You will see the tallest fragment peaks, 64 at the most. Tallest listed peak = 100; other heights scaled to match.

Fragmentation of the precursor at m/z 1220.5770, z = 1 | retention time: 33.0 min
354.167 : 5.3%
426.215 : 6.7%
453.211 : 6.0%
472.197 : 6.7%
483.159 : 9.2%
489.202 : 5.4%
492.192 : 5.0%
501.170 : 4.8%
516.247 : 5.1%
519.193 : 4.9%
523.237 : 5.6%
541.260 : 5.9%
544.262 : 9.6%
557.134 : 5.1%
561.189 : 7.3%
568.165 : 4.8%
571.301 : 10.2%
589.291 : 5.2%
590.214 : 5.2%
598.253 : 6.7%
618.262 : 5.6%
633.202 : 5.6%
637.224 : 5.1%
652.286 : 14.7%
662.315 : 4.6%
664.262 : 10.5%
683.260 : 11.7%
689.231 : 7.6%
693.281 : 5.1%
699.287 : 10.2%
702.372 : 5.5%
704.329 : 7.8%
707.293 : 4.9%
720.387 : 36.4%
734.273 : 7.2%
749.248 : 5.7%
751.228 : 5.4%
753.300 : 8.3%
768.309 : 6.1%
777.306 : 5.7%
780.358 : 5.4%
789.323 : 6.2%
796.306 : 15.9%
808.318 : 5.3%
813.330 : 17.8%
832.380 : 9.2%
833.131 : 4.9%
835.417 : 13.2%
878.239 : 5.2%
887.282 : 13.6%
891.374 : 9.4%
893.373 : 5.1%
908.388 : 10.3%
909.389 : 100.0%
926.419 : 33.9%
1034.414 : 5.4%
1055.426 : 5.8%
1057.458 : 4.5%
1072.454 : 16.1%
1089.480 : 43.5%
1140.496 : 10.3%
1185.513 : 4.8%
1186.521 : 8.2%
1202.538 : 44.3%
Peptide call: QEQDPTNLYI
How sure: very strong
Elemental formula: C53H81N13O20; Calculated mass: 1219.5721 Da; Share of listed intensity explained: 52%; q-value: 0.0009; Order not shown by the fragments: Q1-Q3
Peak annotations:
  720.387 y6+
  835.417 y7+
  598.253 b5+
  699.287 b6+
  813.330 b7+
  926.419 b8+
  1089.480 b9+
  702.372 y6-H2O+
  796.306 b7-NH3+
  908.388 b8-H2O+
  909.389 b8-NH3+
  1072.454 b9-NH3+
  1202.538 precursor-H2O+
  589.291 int(PTNLY)

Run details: The biological material was derived from Homo sapiens. Sample details: material: pleural effusion cells; clinical group: epithelioid malignant pleural mesothelioma; extract: HLA class I peptides (W6/32 immunoprecipitation). The samples were not digested with a protease. These spectra were measured on Bruker Daltonics timsTOF series.